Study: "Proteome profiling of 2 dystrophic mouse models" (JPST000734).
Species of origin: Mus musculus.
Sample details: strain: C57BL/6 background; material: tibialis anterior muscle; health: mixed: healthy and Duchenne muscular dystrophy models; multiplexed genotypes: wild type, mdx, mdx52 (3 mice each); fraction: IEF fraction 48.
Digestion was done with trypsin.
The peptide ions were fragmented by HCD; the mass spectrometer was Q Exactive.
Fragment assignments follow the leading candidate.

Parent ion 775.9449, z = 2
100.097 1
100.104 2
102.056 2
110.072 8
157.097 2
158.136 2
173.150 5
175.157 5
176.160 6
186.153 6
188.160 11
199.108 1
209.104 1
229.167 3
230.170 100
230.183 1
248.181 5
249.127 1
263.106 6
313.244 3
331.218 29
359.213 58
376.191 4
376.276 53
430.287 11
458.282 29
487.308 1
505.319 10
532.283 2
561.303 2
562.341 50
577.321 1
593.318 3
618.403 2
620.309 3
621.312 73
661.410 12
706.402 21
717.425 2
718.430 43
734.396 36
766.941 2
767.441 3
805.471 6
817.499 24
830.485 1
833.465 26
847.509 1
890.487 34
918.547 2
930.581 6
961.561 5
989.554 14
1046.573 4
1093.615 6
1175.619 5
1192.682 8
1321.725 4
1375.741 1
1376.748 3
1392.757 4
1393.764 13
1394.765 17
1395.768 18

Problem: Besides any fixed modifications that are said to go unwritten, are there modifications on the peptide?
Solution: Yes. Mods: a TMT 6/10/11-plex tag on the N-terminus, dioxidation on M3 and a TMT 6/10/11-plex tag on K10.

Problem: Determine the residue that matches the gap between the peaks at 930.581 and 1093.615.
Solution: They sit 163.034 apart, and that matches methionine (M) with dioxidation (residue mass 163.030).

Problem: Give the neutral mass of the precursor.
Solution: A neutral mass of 1549.875 Da follows from (m/z − 1.00728) × 2.

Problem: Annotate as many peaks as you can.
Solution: 376.28 is y(1) +K(+229.16), 505.32 is y(2) +E, 562.34 is y(3) +G, 661.41 is y(4) +V, 718.43 is y(5) +G, 817.50 is y(6) +V, 930.58 is y(7) +I, 1093.62 is y(8) +M(+31.99), 1192.68 is y(9) +V, 359.21 is b(1) +(+229.16)-E, 458.28 is b(2) +V, 621.31 is b(3) +M(+31.99), 734.40 is b(4) +I, 833.47 is b(5) +V, 890.49 is b(6) +G, 989.55 is b(7) +V, 1046.57 is b(8) +G, 1175.62 is b(9) +E, 487.31 is y(2)-H2O, 331.22 is a(1), 430.29 is a(2), 593.32 is a(3), 706.40 is a(4), 805.47 is a(5), 961.56 is a(7), 766.94 is prec-H2O++, 767.44 is prec-NH3++, 157.10 is VG internal, 263.11 is VM(+31.99) internal, 376.19 is VM(+31.99)I internal, 102.06 is immonium E, 230.17 is tag ion

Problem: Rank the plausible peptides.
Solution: (+229.16)-EVM(+31.99)IVGVGEK(+229.16)
Confidence: highly likely, 90%

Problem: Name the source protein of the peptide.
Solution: ATP synthase F(1) complex subunit gamma, mitochondrial (Atp5f1c, Q91VR2), residues 127 to 136.